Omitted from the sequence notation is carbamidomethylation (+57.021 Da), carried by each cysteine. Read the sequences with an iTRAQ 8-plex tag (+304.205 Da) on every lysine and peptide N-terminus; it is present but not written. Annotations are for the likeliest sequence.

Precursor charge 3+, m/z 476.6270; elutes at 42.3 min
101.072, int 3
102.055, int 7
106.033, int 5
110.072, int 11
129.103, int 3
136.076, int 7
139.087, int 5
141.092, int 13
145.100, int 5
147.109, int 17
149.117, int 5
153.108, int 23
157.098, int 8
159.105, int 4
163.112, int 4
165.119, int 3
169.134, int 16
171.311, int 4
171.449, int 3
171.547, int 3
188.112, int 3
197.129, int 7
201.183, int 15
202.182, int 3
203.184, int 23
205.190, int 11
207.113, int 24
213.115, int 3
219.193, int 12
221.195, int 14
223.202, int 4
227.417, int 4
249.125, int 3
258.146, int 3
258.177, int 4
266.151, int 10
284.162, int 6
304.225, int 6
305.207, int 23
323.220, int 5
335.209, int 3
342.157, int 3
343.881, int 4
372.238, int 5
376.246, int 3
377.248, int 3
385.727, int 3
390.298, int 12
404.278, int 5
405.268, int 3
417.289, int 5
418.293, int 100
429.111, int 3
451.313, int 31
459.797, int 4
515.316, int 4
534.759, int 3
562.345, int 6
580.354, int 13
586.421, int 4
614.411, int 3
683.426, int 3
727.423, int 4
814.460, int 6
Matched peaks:
- y(1), 451.313
- y(2), 580.354
- y(3), 727.423
- y(4), 814.460
- b(1), 418.293
- b(3), 614.411
- y(2)-H2O, 562.345
- b(4)-H2O, 683.426
- a(1), 390.298
- a(3), 586.421
- imm E, 102.055
- whole tag, 305.207
Top hit: IPVSFEK
Est. probability: 0.95
Theoretical neutral mass: 1426.8645 Da | Mass error: -3.7 ppm | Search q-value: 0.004 | Observed mass: 1426.859 Da | Stretches of unproven order: P2-V3

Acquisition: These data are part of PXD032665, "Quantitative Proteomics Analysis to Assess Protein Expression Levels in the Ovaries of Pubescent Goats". organism=Capra hircus. Conditions of this sample: strain: Anhui white goat; material: ovary; itraq mix: prepubertal and pubertal ovaries. Proteins were proteolysed with trypsin. The instrument was Q Exactive HF.